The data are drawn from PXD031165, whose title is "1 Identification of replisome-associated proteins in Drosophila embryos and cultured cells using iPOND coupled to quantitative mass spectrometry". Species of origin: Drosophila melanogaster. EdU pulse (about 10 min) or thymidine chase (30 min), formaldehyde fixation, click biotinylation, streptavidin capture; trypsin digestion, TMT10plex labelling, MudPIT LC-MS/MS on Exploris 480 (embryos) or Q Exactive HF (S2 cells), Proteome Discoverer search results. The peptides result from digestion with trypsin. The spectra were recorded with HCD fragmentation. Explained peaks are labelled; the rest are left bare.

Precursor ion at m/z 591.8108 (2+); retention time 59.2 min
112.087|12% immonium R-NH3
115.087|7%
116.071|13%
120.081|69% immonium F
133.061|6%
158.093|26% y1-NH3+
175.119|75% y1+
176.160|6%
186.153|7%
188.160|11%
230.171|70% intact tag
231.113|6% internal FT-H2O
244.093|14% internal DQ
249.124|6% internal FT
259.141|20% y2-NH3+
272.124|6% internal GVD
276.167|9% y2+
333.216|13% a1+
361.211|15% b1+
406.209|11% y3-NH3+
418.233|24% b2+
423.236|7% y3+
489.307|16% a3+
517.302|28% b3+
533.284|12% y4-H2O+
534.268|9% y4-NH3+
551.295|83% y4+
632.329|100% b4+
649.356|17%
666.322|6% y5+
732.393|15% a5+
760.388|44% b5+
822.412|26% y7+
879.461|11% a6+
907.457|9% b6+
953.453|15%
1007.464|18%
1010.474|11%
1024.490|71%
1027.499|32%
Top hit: (+229.16)-MGVDQFTR (prob. 99%)
Mods: a TMT 6/10/11-plex tag on the N-terminus; Formula: C48[13C]4H84N13[15N]O15S; Theoretical neutral mass: 1181.6066 Da; Precursor error: +0.4 ppm; Explained intensity: 78%; Cleavages seen: 7 of 7; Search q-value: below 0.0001; Observed mass: 1181.607 Da